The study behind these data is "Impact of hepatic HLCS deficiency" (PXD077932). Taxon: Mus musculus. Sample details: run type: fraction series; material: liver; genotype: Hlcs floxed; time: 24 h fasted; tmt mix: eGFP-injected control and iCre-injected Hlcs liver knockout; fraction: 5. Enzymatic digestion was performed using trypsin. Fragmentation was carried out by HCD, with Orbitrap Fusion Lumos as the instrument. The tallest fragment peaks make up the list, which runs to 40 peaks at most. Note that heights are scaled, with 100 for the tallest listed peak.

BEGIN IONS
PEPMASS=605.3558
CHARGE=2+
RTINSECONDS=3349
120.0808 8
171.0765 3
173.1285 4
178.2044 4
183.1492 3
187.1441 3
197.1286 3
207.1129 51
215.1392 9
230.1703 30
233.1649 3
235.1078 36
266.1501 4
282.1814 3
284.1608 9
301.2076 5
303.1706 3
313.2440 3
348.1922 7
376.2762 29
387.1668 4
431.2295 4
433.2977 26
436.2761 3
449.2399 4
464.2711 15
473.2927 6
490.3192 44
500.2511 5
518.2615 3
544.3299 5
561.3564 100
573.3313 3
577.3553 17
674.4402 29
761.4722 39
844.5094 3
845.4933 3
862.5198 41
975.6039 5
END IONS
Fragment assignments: 376.2762 -> y1, 490.3192 -> y2, 561.3564 -> y3, 674.4402 -> y4, 761.4722 -> y5, 862.5198 -> y6, 975.6039 -> y7, 235.1078 -> b2, 348.1922 -> b3, 449.2399 -> b4, 473.2927 -> y2-NH3, 544.3299 -> y3-NH3, 844.5094 -> y6-H2O, 845.4933 -> y6-NH3, 431.2295 -> b4-H2O, 518.2615 -> b5-H2O, 207.1129 -> a2, 187.1441 -> int. IT-CO, 197.1286 -> int. IT-H2O, 215.1392 -> int. IT, 120.0808 -> immonium F, 230.1703 -> tag ion
Candidate peptides:
- SFITSIANK[+229.1629]: very high, 99%
Precursor mass error: +0.2 ppm | Matched intensity: 80% | Backbone bonds with an ion: 7 of 8 | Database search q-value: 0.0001 | Protein match: Dihydropyrimidine dehydrogenase [NADP(+)] (Dpyd, Q8CHR6) | Residues: 99-107 | Protein's organism: Mus musculus | Residues the ladder does not order: S1-F2